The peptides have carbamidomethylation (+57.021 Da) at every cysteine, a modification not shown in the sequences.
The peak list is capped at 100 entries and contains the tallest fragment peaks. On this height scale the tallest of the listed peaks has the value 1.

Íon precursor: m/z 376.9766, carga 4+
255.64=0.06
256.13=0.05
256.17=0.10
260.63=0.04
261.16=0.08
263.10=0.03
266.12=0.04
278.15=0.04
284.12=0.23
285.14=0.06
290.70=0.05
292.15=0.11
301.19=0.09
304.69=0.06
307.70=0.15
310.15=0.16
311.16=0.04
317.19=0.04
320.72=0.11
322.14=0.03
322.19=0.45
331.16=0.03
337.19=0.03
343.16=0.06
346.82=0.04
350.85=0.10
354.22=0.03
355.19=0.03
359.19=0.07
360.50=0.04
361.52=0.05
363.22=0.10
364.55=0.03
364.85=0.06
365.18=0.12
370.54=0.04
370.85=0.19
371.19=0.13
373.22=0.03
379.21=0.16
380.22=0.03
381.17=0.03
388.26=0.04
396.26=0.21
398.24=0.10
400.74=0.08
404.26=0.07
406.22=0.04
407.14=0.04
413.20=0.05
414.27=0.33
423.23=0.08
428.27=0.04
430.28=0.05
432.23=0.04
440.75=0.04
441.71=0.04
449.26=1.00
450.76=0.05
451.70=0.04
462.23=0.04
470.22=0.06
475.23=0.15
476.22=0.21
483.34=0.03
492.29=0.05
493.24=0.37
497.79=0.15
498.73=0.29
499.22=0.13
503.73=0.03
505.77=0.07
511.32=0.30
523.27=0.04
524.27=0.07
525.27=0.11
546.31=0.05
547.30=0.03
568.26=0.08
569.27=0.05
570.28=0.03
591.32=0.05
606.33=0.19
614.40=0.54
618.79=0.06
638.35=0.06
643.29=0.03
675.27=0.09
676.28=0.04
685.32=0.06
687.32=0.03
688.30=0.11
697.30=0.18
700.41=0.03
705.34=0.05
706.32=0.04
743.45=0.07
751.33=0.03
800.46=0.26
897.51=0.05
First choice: ATKLPPPGEPLTKR
P(correct): 99%
Mods: none; Theoretical neutral mass: 1503.8773 Da; Explained intensity: 39%; Bond coverage: 8 of 13; Measured neutral mass: 1503.877 Da
Annotation: 256.17 (b(5)++), 284.12 (int. PGE), 301.19 (b(3)), 304.69 (b(6)++), 307.70 (y(5)++), 363.22 (y(6)-H2O++), 364.55 (y(10)+++), 373.22 (b(8)-NH3++), 396.26 (b(4)-H2O), 400.74 (y(7)++), 404.26 (y(3)), 414.27 (b(4)), 449.26 (y(8)++), 497.79 (y(9)++), 511.32 (b(5)), 546.31 (y(10)++), 614.40 (y(5)), 743.45 (y(6)), 800.46 (y(7)), 897.51 (y(8))

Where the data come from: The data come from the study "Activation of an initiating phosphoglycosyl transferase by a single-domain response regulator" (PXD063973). The sample was prepared from Myxococcus xanthus DK 1622. Conditions of this sample: strain: DK1622 background; material: cells. Digest: trypsin. MS/MS on Orbitrap Exploris 480, fragmentation by HCD.